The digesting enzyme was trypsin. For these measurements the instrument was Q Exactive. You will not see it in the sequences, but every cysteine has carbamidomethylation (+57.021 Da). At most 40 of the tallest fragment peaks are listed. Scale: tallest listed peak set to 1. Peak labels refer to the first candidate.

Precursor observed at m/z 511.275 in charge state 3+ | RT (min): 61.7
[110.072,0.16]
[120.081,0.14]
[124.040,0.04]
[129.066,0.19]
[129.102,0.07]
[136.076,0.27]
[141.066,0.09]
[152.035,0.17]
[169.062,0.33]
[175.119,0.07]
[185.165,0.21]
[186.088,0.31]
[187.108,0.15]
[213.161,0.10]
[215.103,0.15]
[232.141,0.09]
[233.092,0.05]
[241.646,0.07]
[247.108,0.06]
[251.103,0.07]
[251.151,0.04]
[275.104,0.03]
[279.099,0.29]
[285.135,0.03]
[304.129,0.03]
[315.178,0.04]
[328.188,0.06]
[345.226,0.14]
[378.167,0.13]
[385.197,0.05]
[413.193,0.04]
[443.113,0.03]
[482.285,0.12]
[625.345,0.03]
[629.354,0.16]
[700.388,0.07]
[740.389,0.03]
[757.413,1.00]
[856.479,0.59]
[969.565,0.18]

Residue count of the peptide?
Length: 14 residues.

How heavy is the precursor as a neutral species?
Computed: 1530.803 Da. Method: (m/z − 1.00728) × 3.

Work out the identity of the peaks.
175.119 (y1) | 232.141 (y2) | 345.226 (y3) | 482.285 (y4) | 241.646 (y4²⁺) | 629.354 (y5) | 315.178 (y5²⁺) | 700.388 (y6) | 757.413 (y7) | 856.479 (y8) | 969.565 (y9) | 186.088 (b2) | 740.389 (y7-NH3) | 169.062 (b2-NH3) | 129.066 (GA internal) | 185.165 (VL-CO internal) | 187.108 (DV-CO internal) | 213.161 (VL internal) | 215.103 (DV internal) | 251.103 (YD-CO internal) | 251.151 (HL internal) | 279.099 (YD internal) | 285.135 (FH internal) | 328.188 (DVL internal) | 378.167 (YDV internal) | 413.193 (GAFH internal) | 110.072 (immonium H) | 120.081 (immonium F) | 136.076 (immonium Y)

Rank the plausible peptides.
{"GQYDVLVGAFHLGR": "99%"}

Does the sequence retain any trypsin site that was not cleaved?
None were missed.

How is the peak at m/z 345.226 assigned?
Assignment for m/z 345.226: y3, i.e. the last 3 residues (LGR), charge 1+.

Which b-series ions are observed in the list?
b2.